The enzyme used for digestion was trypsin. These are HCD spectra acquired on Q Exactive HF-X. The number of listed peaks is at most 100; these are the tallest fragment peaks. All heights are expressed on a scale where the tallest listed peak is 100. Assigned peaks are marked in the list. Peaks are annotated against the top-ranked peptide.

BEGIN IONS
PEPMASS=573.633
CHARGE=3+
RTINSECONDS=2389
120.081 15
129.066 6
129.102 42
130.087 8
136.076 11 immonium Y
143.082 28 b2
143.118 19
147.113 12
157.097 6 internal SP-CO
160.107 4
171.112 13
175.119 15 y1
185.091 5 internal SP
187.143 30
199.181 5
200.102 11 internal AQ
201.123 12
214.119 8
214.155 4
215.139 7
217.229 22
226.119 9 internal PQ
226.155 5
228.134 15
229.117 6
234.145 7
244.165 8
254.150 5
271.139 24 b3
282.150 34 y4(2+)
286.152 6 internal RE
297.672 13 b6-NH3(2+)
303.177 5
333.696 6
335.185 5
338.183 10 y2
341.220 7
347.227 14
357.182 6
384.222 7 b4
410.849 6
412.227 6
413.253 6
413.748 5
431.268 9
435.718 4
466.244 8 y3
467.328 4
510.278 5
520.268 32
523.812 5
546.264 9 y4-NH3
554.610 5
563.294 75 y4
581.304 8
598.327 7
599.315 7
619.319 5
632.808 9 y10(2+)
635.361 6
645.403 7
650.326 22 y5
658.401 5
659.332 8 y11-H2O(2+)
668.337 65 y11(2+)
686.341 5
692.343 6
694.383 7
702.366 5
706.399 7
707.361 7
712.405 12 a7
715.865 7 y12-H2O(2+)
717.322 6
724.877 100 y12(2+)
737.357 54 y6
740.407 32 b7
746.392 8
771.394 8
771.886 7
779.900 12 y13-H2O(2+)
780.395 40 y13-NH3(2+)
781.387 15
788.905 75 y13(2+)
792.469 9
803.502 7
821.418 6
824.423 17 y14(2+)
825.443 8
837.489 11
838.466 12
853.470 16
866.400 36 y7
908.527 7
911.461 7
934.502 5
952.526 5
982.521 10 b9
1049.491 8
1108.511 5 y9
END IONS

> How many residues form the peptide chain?
15 amino acid residues.

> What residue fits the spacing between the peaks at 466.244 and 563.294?
Gap: 97.050 | Match: proline (P) | Residue mass: 97.053

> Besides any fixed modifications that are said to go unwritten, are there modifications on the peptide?
No modification to report.

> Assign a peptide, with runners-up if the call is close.
AAQLAREIESSPQYR
Probability correct: 99%

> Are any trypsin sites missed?
Yes; the enzyme missed 1, after R6.

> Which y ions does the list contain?
y1, y2, y3, y4, y5, y6, y7, y9, y10, y11, y12, y13 and y14.

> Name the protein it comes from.
Ataxin-2-like protein (Atxn2l, Q7TQH0), residues 294 to 308.

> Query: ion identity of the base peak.
What appears at m/z 724.877 is y12(2+), namely the last 12 residues (LAREIESSPQYR), charge 2+.